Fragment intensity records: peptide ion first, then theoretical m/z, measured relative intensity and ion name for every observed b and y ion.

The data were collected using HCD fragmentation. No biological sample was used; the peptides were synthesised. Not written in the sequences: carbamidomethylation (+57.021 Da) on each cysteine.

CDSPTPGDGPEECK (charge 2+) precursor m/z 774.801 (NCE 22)
[147.113, 3] y1
[276.065, 23] b2
[307.143, 12] y2
[363.097, 48] b3
[436.186, 5] y3
[460.150, 2] b4
[494.706, 4] y9²⁺
[545.229, 1] y10²⁺
[561.197, 50] b5
[593.756, 23] y11²⁺
[637.272, 32] y12²⁺
[658.250, 1] b6
[662.281, 4] y5
[694.785, 1] y13²⁺
[715.272, 2] b7
[719.303, 23] y6
[830.299, 10] b8
[834.330, 3] y7
[887.320, 2] b9
[891.351, 4] y8
[988.404, 100] y9
[1089.452, 6] y10
[1113.415, 2] b11
[1186.505, 38] y11
[1242.458, 5] b12
[1273.536, 12] y12
[1388.563, 1] y13
[1402.489, 2] b13

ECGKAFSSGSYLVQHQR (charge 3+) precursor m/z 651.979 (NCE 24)
[175.119, 14] y1
[220.622, 8] y3²⁺
[284.651, 7] y4²⁺
[290.081, 21] b2
[303.178, 36] y2
[334.185, 24] y5²⁺
[347.102, 4] b3
[390.727, 22] y6²⁺
[440.236, 52] y3
[472.259, 23] y7²⁺
[475.197, 5] b4
[506.214, 6] b10²⁺
[515.775, 10] y8²⁺
[544.286, 7] y9²⁺
[546.234, 9] b5
[568.295, 92] y4
[631.318, 37] y11²⁺
[644.287, 32] b12²⁺
[667.363, 100] y5
[693.302, 7] b6
[693.822, 9] b13²⁺
[704.852, 37] y12²⁺
[740.371, 75] y13²⁺
[757.851, 4] b14²⁺
[780.448, 36] y6
[804.418, 13] y14²⁺
[826.380, 13] b15²⁺
[832.929, 63] y15²⁺
[890.410, 6] b16²⁺
[912.944, 3] y16²⁺
[924.388, 4] b9
[943.511, 15] y7
[1011.420, 12] b10
[1174.483, 13] b11
[1261.628, 2] y11
[1287.567, 9] b12
[1386.636, 2] b13
[1514.694, 2] b14

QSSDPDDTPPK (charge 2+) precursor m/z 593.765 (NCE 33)
[147.113, 5] y1
[216.098, 9] b2
[244.166, 27] y2
[303.130, 2] b3
[341.218, 100] y3
[385.190, 34] y7²⁺
[418.157, 2] b4
[442.266, 31] y4
[442.703, 2] y8²⁺
[557.293, 9] y5
[672.320, 11] y6
[769.373, 91] y7
[884.400, 6] y8
[971.432, 16] y9
[1040.417, 2] b10
[1058.464, 8] y10

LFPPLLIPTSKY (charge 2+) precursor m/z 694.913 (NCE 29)
[182.081, 2] y1
[261.160, 5] b2
[310.176, 1] y2
[354.700, 1] y6²⁺
[358.213, 1] b3
[397.208, 1] y3
[455.265, 1] b4
[498.256, 1] y4
[516.310, 4] y9²⁺
[564.837, 100] y10²⁺
[568.349, 1] b5
[595.309, 8] y5
[604.376, 1] b11²⁺
[638.371, 1] y11²⁺
[681.433, 1] b6
[708.393, 1] y6
[794.517, 1] b7
[821.477, 1] y7
[934.561, 1] y8
[1031.614, 4] y9
[1128.666, 7] y10
[1275.735, 1] y11

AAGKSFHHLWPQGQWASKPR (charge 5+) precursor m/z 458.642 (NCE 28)
[110.071, 34] H immonium
[143.081, 16] b2
[175.119, 15] y1
[272.172, 24] y2
[372.711, 24] y6²⁺
[379.198, 31] b10³⁺
[385.540, 58] y10³⁺
[400.267, 9] y3
[411.549, 8] b11³⁺
[418.712, 33] b8²⁺
[436.741, 8] y7²⁺
[454.235, 10] b12³⁺
[465.251, 85] y8²⁺
[473.242, 6] b13³⁺
[475.254, 73] b9²⁺
[487.299, 52] y4
[529.281, 25] y9²⁺
[558.336, 42] y5
[568.293, 74] b10²⁺
[577.807, 100] y10²⁺
[616.820, 22] b11²⁺
[699.357, 13] b7
[744.415, 32] y6
[929.495, 10] y8